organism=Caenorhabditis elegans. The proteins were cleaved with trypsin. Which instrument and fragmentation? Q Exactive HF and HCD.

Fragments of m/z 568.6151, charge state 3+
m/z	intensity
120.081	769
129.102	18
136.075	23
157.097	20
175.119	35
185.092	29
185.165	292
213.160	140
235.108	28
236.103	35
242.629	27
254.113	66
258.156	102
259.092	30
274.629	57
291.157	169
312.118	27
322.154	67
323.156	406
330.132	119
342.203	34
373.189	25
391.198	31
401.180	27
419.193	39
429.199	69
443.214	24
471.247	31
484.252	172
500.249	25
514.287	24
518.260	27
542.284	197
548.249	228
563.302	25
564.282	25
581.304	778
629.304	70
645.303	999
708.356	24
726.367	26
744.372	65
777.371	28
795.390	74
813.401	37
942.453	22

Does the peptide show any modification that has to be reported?
Yes. Modification list: oxidation on M14.

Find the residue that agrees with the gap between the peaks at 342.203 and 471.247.
Gap: 129.044 | Match: glutamate (E) | Residue mass: 129.043

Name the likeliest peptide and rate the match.
VIEEAPSSFVPPEM[Oxidation]R (prob. 0.99)

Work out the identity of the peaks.
- 645.30: y5
- 581.30: y5-CH4SO
- 120.08: imm F
- 323.16: y5^2
- 185.17: a2
- 548.25: y4
- 542.28: b5
- 484.25: y4-CH4SO
- 291.16: y5-CH4SO^2
- 213.16: b2
- 330.13: internal EEA
- 258.16: y2-CH4SO
- 795.39: b8-H2O
- 322.15: y2
- 744.37: y6
- 274.63: y4^2
- 419.19: internal PSSF
- 813.40: b8
- 175.12: y1
- 342.20: b3
- 471.25: b4
- 259.09: internal EE
- 185.09: internal PS
- 235.11: internal SF
- 518.26: internal PSSFV
- 242.63: y4-CH4SO^2
- 312.12: internal EEA-H2O
- 726.37: b7
- 443.21: internal IEEA
- 514.29: a5
- 708.36: b7-H2O
- 942.45: b9-H2O
- 157.10: internal PS-CO

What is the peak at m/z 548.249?
What appears at m/z 548.249 is y4, namely the last 4 residues (PEMR), charge 1+.